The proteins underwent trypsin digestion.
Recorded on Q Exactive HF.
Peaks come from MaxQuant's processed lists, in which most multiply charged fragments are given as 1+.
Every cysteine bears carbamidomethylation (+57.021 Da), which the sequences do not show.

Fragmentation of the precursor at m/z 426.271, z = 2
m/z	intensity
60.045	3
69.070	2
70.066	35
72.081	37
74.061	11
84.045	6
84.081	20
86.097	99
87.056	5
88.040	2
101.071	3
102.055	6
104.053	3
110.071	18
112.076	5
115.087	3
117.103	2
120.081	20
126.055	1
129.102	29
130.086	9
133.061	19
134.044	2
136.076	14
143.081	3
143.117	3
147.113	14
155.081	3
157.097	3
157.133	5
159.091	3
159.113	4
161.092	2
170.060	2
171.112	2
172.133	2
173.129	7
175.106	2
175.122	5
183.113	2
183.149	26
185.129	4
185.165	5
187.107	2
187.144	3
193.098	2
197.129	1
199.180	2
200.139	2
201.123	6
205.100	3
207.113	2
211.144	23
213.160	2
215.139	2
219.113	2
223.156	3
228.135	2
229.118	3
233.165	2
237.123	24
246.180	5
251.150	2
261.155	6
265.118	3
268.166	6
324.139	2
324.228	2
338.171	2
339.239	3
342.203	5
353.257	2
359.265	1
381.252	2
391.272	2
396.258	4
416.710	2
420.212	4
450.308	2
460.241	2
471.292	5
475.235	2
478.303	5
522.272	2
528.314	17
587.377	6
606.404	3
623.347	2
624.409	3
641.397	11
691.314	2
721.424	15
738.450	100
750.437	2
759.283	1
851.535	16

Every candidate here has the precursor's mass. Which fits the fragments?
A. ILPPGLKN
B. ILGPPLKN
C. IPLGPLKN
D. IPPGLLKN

Final answer: C, IPLGPLKN.

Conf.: firm
Fragment matches:
738.450 y7
86.097 Imm-L/I
70.066 Imm-P
183.149 a2
211.144 b2
84.081 Imm-K-NH3
133.061 y1
528.314 y5
851.535 p
721.424 y7-NH3
641.397 y6
268.166 internal-PLG
261.155 y2
87.056 Imm-N
478.303 b5
471.292 y4
396.258 internal-GPLK
339.239 internal-PLK
143.117 internal-LG-CO
155.081 internal-GP
353.257 a4
450.308 a5
171.112 internal-LG
381.252 b4
324.228 b3